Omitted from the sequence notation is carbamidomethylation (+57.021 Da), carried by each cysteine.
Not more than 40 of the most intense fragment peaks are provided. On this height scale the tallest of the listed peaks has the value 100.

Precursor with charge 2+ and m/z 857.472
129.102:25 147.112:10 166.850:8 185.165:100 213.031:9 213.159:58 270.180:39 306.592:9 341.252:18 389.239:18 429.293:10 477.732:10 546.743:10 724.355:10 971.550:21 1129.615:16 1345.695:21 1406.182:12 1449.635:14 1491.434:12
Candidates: {"IVGVDTSALNNQIIEK": "90%"}
Modified residues: none
Formula: C74H128N20O26
Share of listed intensity explained: 71%
Annotation:
129.102 25 y1-18
147.112 10 y1
166.850 8 unassigned
185.165 100 a2
213.031 9 unassigned
213.159 58 b2
270.180 39 b3
306.592 9 unassigned
341.252 18 unassigned
389.239 18 y3
429.293 10 unassigned
477.732 10 unassigned
546.743 10 unassigned
724.355 10 unassigned
971.550 21 y8
1129.615 16 y10
1345.695 21 y12
1406.182 12 unassigned
1449.635 14 unassigned
1491.434 12 unassigned

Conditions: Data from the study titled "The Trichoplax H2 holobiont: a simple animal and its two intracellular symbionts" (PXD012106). Sample organism: Trichoplax sp. H2. Protein cleavage by trypsin. Instrument: Q Exactive (fragmentation by HCD).